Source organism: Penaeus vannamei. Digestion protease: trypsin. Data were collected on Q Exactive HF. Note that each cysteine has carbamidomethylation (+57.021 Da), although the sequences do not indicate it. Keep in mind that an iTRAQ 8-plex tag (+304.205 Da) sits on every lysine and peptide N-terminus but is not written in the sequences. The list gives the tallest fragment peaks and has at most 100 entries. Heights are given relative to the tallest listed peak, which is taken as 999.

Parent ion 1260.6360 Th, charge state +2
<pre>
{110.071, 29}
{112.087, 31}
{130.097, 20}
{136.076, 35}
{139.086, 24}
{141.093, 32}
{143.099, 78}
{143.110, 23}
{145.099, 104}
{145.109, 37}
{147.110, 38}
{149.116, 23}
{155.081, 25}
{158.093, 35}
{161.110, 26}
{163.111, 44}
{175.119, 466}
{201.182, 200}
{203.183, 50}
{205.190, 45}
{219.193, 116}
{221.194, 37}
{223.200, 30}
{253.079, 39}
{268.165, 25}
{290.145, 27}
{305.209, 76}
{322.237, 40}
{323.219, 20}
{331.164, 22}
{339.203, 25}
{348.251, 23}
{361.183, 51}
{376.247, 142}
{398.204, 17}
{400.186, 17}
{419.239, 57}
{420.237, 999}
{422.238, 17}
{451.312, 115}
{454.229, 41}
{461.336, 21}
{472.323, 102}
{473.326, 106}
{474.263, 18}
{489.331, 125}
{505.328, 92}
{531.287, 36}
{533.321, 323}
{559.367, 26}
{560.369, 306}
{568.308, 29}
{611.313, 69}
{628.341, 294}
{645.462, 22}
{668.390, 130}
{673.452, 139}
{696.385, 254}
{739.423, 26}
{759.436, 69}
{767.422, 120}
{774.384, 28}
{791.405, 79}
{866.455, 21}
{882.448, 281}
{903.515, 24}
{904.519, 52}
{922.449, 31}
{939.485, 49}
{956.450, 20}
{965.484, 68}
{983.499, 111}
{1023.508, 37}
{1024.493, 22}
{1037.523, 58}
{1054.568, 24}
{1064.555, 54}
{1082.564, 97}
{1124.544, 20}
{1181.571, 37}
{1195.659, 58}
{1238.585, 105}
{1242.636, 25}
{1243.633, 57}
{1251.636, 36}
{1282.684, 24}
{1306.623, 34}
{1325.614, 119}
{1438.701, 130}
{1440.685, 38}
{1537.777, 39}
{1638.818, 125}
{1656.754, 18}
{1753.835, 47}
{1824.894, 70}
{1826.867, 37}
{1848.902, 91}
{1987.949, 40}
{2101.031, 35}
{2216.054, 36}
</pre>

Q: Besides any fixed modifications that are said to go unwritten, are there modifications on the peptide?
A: Yes. Modification list: deamidation on N5.

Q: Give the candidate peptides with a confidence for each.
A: DLYAN[+0.9840]TVLSGGTTMYPGIADR, 99%

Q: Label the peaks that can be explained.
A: 175.119 (y1), 290.145 (y2), 361.183 (y3), 474.263 (y4), 531.287 (y5), 628.341 (y6), 791.405 (y7), 922.449 (y8), 1023.508 (y9), 1124.544 (y10), 1181.571 (y11), 1238.585 (y12), 1325.614 (y13), 1438.701 (y14), 1537.777 (y15), 1638.818 (y16), 1753.835 (y17), 1824.894 (y18), 1987.949 (y19), 2101.031 (y20), 420.237 (b1), 533.321 (b2), 696.385 (b3), 767.422 (b4), 882.448 (b5), 983.499 (b6), 1082.564 (b7), 1195.659 (b8), 1282.684 (b9), 158.093 (y1-NH3), 611.313 (y6-NH3), 774.384 (y7-NH3), 965.484 (b6-H2O), 1064.555 (b7-H2O), 505.328 (a2), 668.390 (a3), 1054.568 (a7), 1251.636 (precursor-H2O^2+), 155.081 (internal-PG), 268.165 (internal-PGI), 339.203 (internal-PGIA), 454.229 (internal-PGIAD), 112.087 (immonium R-NH3), 136.076 (immonium Y)

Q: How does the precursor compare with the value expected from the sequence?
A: Theoretical m/z = 1260.6333, thus error = +2.1 ppm.

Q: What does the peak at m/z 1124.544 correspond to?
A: m/z 1124.544 is labelled y10, which refers to the last 10 residues (TTMYPGIADR), charge 1+.